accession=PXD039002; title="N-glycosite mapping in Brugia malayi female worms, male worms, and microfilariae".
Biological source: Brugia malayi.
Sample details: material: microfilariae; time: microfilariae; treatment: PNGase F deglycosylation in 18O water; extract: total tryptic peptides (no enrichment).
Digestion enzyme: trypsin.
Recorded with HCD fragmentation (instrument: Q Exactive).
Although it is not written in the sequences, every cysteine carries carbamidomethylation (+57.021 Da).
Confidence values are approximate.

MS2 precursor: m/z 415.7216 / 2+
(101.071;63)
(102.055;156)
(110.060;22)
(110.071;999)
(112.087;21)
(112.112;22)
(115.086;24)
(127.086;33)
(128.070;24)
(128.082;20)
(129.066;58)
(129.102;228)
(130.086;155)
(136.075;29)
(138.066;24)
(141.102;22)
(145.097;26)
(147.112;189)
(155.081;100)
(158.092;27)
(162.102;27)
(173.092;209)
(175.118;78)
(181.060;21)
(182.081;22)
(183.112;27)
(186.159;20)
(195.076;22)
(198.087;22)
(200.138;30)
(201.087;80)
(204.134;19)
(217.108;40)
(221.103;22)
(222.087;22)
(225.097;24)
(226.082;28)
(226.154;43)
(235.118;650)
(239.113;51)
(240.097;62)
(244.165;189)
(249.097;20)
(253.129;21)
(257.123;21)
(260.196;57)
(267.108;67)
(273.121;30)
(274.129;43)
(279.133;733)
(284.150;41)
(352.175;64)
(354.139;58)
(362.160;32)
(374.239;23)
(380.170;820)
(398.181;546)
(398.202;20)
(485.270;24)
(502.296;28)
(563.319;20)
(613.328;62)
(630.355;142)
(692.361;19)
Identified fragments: 101.071 (imm. Q), 102.055 (imm. E), 129.102 (y1-18), 130.086 (y1-17), 147.112 (y1), 173.092 (a2), 201.087 (b2), 260.196 (y2), 374.239 (y3), 485.270 (y4-17), 502.296 (y4), 613.328 (y5-17), 630.355 (y5)
Leading candidate: AEQQNLK - probable
PTMs: none; Elemental formula: C34H59N11O13; Monoisotopic mass: 829.4294 Da; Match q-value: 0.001; From protein: BMA-UNC-115, isoform b (Bma-unc-115, A0A0J9XTQ3); Organism: Brugia malayi; Measured neutral mass: 829.429 Da